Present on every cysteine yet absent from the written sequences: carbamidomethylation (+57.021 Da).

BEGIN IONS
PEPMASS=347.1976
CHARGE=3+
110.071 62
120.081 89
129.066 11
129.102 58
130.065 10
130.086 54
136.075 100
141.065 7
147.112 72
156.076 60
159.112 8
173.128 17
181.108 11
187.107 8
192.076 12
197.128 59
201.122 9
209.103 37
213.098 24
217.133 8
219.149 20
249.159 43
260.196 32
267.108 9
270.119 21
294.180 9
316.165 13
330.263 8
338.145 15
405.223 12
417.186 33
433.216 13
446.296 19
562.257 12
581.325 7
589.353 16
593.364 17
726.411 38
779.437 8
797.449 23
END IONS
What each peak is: y1 = 147.112 | imm(H) = 110.071 | y1-H2O = 129.102 | y1-NH3 = 130.086 | y6 = 726.411 | y2 = 260.196 | y7 = 797.449 | y5 = 589.353 | int(AHE) = 338.145 | b4-H2O = 433.216 | b5-H2O = 562.257 | y7-H2O = 779.437
Peptide: ELAHELSLK
Estimated confidence: 99%
Modifications: none; Molecular formula: C46H78N12O15; Precursor error: +0.0 ppm; Explained intensity: 37%; Bond coverage: 5 of 8; Neutral mass: 1038.571 Da; Stretches of unproven order: E1-L2, E5-S7

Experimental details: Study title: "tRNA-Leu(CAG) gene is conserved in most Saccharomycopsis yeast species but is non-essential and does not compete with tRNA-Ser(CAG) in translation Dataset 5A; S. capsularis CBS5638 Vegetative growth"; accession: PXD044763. The specimen is from Saccharomycopsis capsularis. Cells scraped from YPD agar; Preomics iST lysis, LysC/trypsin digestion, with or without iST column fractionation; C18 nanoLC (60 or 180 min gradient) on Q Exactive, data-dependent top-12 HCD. Conditions of this sample: strain: CBS5638; material: cells; time: 3 days (vegetative growth); medium: YPD agar. Digest: trypsin. For these measurements the instrument was Q Exactive. Charge deconvolution was applied to those fragments whose charge was readable.